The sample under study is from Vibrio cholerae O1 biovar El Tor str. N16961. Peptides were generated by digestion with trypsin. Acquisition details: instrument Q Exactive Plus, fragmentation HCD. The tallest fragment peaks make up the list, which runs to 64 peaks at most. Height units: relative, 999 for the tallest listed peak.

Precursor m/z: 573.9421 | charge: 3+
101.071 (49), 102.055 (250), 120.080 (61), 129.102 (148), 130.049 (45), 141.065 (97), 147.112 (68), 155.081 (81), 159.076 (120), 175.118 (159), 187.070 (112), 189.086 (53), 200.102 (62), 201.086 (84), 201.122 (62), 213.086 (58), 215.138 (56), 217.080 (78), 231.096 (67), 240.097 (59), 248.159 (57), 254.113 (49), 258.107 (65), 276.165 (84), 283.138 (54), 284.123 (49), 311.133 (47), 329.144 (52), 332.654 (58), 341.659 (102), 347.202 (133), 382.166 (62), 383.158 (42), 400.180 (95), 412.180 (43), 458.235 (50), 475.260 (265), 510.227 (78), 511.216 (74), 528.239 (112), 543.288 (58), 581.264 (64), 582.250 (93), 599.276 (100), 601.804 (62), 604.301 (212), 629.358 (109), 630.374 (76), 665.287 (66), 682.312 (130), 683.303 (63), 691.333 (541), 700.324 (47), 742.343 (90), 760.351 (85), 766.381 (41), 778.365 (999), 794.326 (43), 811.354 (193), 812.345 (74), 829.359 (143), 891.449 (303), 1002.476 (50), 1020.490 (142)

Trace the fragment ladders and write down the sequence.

The precursor ion (m/z 573.9421, charge 3+) has a neutral mass of 1718.804 Da.

The y series goes from the C-terminus, and its starting value is water plus a proton (19.018):
y1 175.118: +156.100 = R
y2 276.165: +101.047 = T
y3 347.202: +71.037 = A
y4 475.260: +128.058 = Q
y5 604.301: +129.041 = E
y6 691.333: +87.032 = S
y7 778.365: +87.032 = S
y8 891.449: +113.084 = L/I
y9 1020.490: +129.041 = E
MH+ - last y ion: 699.32 = a gap of unknown composition

The b series goes from the N-terminus, and its starting value is a proton (1.007):
b2 200.102: +199.095 = perhaps A + Q (order unknown)
b4 400.180: +200.078 = perhaps A + E, or C + P (order unknown)
b5 528.239: +128.059 = Q
b6 599.276: +71.037 = A
b7 700.324: +101.048 = T
b8 829.359: +129.035 = E

Sequence with mass gaps: {199.095}{200.078}QATELSSEQATR. I and L are not distinguished.

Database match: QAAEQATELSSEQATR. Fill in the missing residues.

The gap of 199.095 is QA, calculated 199.096.
The gap of 200.078 is AE, calculated 200.080.
Peptide mass: 1718.807 Da (calculated).

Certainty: secure
Matched peaks: {"101.07": "a1", "102.06": "E immonium", "175.12": "y1", "189.09": "internal SE-CO", "200.10": "b2", "201.09": "internal AE", "201.12": "internal LS", "213.09": "internal TE-H2O", "217.08": "internal SE", "231.10": "internal TE", "240.10": "internal EQ-H2O", "254.11": "b3-NH3", "258.11": "internal EQ", "276.17": "y2", "311.13": "internal AEQ-H2O", "329.14": "internal AEQ", "347.20": "y3", "382.17": "b4-H2O", "383.16": "b4-NH3", "400.18": "b4", "458.24": "y4-NH3", "475.26": "y4", "510.23": "b5-H2O", "511.22": "b5-NH3", "528.24": "b5", "581.26": "b6-H2O", "582.25": "b6-NH3", "599.28": "b6", "604.30": "y5", "682.31": "b7-H2O", "691.33": "y6", "700.32": "b7", "760.35": "y7-H2O", "778.37": "y7", "811.35": "b8-H2O", "812.35": "b8-NH3", "829.36": "b8", "891.45": "y8", "1002.48": "y9-H2O", "1020.49": "y9"}